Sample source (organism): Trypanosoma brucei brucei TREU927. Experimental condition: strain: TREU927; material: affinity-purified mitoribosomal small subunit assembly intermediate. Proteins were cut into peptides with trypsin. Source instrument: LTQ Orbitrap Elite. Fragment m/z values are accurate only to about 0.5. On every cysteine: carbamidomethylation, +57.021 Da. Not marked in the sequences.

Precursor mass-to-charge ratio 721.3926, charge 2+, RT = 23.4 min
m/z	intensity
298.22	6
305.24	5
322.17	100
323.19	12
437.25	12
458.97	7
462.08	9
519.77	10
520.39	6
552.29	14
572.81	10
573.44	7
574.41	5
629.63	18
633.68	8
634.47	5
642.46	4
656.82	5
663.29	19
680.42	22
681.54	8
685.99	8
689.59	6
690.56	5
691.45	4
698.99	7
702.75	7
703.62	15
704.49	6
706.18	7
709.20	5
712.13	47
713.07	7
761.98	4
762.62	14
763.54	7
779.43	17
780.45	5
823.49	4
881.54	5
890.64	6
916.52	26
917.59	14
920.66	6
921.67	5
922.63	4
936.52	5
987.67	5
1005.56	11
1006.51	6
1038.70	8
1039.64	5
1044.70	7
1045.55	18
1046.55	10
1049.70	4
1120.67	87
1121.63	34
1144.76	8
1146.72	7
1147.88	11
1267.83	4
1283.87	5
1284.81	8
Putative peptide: ALLVEHVKDDFR, probability 0.99
PTMs: none; Chemical formula: C65H104N18O19; Theoretical neutral mass: 1440.7725 Da; Precursor error: -1.3 ppm; Protein match: Uncharacterized protein (Tb05.45E22.690, Q57Z13); Protein positions: 85-96; Species: Trypanosoma brucei; Neutral mass: 1440.771 Da
Assignments: 298.22 [b3] | 305.24 [y2-17] | 322.17 [y2] | 437.25 [y3] | 458.97 [y7(2+)] | 552.29 [y4] | 572.81 [y9(2+)] | 629.63 [y10(2+)] | 663.29 [b6 or y5-17] | 680.42 [y5] | 681.54 [y5 13C] | 685.99 [y11(2+)] | 712.13 [precursor-18(2+)] | 762.62 [b7] | 763.54 [b7 13C] | 779.43 [y6] | 780.45 [y6 13C] | 890.64 [b8] | 916.52 [y7] | 917.59 [y7 13C] | 987.67 [b9-18] | 1005.56 [b9] | 1006.51 [b9 13C] | 1045.55 [y8] | 1046.55 [y8 13C] | 1120.67 [b10] | 1121.63 [b10 13C] | 1144.76 [y9] | 1267.83 [b11]